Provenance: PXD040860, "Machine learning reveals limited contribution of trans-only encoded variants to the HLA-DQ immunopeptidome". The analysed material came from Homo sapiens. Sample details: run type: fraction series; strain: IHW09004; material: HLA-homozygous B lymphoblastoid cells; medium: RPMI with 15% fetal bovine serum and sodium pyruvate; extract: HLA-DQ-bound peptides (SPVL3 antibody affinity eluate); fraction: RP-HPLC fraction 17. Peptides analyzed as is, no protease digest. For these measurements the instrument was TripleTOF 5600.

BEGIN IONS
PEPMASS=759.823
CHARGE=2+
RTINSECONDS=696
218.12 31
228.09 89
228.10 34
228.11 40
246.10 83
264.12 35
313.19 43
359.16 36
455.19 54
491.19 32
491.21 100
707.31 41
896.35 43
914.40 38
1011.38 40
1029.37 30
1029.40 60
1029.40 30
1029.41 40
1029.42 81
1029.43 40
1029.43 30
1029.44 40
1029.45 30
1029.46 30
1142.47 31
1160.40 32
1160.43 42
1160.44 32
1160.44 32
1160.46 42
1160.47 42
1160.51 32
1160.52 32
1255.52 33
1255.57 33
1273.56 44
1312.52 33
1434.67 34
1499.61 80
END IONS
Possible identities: {"SGTLMDYKDDEGTS": "99%"}
PTMs: none
Matched intensity: 34%
Bonds covered: 7 of 13
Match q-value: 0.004
Protein: Tyrosine-protein kinase JAK1 (JAK1, P23458)
Precursor neutral mass: 1517.631 Da
Order not fixed by the main ion series: S1-T3, Y7-E11
Annotated peaks:
218.12,a3
228.10,b3-H2O
246.10,b3
264.12,y3
359.16,int. KDD
707.31,b13++
896.35,y8-H2O
914.40,y8
1011.38,y9-H2O
1029.40,y9
1142.47,y10-H2O
1160.44,y10
1255.52,b11
1273.56,y11
1312.52,b12